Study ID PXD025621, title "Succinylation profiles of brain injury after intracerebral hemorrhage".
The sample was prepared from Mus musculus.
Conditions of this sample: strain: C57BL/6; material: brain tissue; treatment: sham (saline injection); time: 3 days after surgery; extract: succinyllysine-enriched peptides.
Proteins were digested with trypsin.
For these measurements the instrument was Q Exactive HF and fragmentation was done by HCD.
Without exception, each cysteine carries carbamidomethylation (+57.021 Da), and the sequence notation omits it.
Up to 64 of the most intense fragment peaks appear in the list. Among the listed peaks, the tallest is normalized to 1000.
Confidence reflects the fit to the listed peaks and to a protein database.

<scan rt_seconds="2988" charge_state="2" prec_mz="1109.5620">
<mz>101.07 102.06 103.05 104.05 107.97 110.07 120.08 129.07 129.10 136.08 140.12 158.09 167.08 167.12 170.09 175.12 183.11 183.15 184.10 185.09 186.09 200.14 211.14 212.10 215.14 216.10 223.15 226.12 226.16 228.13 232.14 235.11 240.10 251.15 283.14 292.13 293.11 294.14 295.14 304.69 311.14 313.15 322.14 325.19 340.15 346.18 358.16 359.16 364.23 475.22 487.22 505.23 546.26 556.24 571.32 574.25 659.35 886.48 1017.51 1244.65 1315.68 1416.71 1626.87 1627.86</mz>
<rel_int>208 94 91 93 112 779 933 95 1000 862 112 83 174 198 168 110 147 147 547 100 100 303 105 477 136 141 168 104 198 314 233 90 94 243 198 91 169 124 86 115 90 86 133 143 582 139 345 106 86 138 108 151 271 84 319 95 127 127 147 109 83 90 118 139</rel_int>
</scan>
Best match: EK[Succinyl]FSPLTANLMNLLAENGR, probability 99%
Formula: C96H156N26O32S; Calculated monoisotopic mass: 2217.1100 Da; Protein: ATP synthase peripheral stalk subunit OSCP, mitochondrial (Atp5po, Q9DB20); Protein's organism: Mus musculus; Neutral mass: 2217.109 Da
Assignments:
175.12 y1
232.14 y2
346.18 y3
475.22 y4
546.26 y5
659.35 y6
886.48 y8
1017.51 y9
1244.65 y11
1315.68 y12
1416.71 y13
1626.87 y15
358.16 b2
505.23 b3
158.09 y1-NH3
340.15 b2-H2O
487.22 b3-H2O
574.25 b4-H2O
102.06 a1
104.05 imm(M)
120.08 imm(F)